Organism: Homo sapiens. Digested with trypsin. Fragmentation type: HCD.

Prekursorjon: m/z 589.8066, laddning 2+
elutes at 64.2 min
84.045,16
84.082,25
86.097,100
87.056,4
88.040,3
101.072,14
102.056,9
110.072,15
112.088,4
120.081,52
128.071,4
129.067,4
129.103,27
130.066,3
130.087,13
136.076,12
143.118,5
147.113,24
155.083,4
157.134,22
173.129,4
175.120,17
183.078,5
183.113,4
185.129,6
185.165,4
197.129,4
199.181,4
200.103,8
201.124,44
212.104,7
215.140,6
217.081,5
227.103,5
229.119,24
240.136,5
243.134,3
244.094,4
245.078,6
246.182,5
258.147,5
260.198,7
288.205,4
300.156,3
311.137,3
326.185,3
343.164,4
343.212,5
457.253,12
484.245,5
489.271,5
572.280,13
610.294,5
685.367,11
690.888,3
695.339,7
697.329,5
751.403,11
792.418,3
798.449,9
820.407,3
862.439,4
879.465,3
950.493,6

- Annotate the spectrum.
  immonium L/I (86.097), a2 (201.124), y1-18 (129.103), immonium K-17 (84.082), b2 (229.119), y1 (147.113), immonium E-18 (84.045), immonium Q (101.072), y1-17 (130.087), immonium Y (136.076), y6 (751.403), immonium E (102.056), y8 (950.493), y2 (246.182), y4 (489.271), internal-VNE (343.164), y7-17 (862.439), immonium N (87.056), y7 (879.465), a1 (88.040), b3 (300.156)

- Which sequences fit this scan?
  DLAQYVNEVK (almost certain, 99%)